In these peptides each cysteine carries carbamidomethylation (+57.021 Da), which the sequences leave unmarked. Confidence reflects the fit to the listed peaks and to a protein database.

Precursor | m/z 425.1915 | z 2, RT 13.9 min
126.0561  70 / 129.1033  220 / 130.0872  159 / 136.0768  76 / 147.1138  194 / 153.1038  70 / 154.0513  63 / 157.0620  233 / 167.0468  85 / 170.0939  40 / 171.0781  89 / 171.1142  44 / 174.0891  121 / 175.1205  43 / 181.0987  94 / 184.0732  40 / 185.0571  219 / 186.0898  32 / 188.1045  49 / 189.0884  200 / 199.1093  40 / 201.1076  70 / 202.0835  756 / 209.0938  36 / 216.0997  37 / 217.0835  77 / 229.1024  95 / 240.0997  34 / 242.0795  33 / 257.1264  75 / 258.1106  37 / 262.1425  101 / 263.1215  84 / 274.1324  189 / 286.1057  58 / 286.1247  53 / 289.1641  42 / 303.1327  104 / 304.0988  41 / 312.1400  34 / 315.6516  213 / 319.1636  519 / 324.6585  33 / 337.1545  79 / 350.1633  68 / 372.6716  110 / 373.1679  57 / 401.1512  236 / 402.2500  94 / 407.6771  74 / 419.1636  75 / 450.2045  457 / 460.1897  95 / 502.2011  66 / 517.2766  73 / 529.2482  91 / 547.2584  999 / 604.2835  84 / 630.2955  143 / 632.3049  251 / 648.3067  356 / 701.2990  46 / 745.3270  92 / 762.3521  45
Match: SNTPMGDK
Estimated confidence: 0.99
Other contenders: none close
Theoretical neutral mass: 848.3698 Da
Share of listed intensity explained: 71%
Backbone bonds with an ion: 7 of 7
Precursor neutral mass: 848.368 Da
Assignments:
126.0561  70 "?" / 129.1033  220 "y1-H2O" / 130.0872  159 "y1-NH3" / 136.0768  76 "?" / 147.1138  194 "y1" / 153.1038  70 "?" / 154.0513  63 "?" / 157.0620  233 "?" / 167.0468  85 "?" / 170.0939  40 "?" / 171.0781  89 "?" / 171.1142  44 "TP-CO internal" / 174.0891  121 "a2" / 175.1205  43 "?" / 181.0987  94 "TP-H2O internal" / 184.0732  40 "b2-H2O" / 185.0571  219 "b2-NH3" / 186.0898  32 "?" / 188.1045  49 "NT-CO internal" / 189.0884  200 "?" / 199.1093  40 "TP internal" / 201.1076  70 "PM-CO internal" / 202.0835  756 "b2" / 209.0938  36 "?" / 216.0997  37 "NT internal" / 217.0835  77 "?" / 229.1024  95 "PM internal" / 240.0997  34 "?" / 242.0795  33 "?" / 257.1264  75 "?" / 258.1106  37 "?" / 262.1425  101 "y2" / 263.1215  84 "?" / 274.1324  189 "y5++" / 286.1057  58 "b3-NH3" / 286.1247  53 "PMG internal" / 289.1641  42 "?" / 303.1327  104 "b3" / 304.0988  41 "MGD internal" / 312.1400  34 "?" / 315.6516  213 "y6-H2O++" / 319.1636  519 "y3" / 324.6585  33 "y6++" / 337.1545  79 "?" / 350.1633  68 "?" / 372.6716  110 "y7-H2O++" / 373.1679  57 "y7-NH3++" / 401.1512  236 "PMGD internal" / 402.2500  94 "?" / 407.6771  74 "?" / 419.1636  75 "?" / 450.2045  457 "y4" / 460.1897  95 "?" / 502.2011  66 "?" / 517.2766  73 "?" / 529.2482  91 "y5-H2O" / 547.2584  999 "y5" / 604.2835  84 "?" / 630.2955  143 "y6-H2O" / 632.3049  251 "?" / 648.3067  356 "y6" / 701.2990  46 "?" / 745.3270  92 "y7-NH3" / 762.3521  45 "y7"

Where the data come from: Cleaved with trypsin. Setup: Orbitrap Exploris 480, HCD.